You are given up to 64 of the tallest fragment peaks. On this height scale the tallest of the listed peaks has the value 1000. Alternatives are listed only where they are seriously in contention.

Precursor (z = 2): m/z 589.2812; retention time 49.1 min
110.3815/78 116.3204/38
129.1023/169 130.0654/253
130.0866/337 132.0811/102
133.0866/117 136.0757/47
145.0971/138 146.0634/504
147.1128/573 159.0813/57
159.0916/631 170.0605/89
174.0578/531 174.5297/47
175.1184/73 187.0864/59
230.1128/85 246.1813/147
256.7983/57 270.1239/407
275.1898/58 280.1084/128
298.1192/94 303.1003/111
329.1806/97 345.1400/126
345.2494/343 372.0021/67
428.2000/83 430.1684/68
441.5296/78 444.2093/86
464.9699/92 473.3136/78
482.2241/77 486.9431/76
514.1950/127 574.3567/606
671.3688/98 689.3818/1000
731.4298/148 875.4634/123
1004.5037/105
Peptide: (ac)-MEWDTQVVK
Confidence in the match: 99%
Formula: C52H80N12O17S; Theoretical neutral mass: 1176.5485 Da; Explained intensity: 67%; Bond coverage: 7 of 8; Residues whose order the peaks leave open: T5-Q6
Identified fragments:
129.1023	y1-H2O
130.0866	y1-NH3
146.0634	a1
147.1128	y1
159.0916	imm W
174.0578	b1
230.1128	internal TQ
246.1813	y2
303.1003	b2
329.1806	internal TQV
345.1400	internal DTQ
345.2494	y3
444.2093	internal DTQV
574.3567	y5
671.3688	y6-H2O
689.3818	y6
875.4634	y7
1004.5037	y8

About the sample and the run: The sample is from Homo sapiens. Tandem mass spectra were obtained by HCD.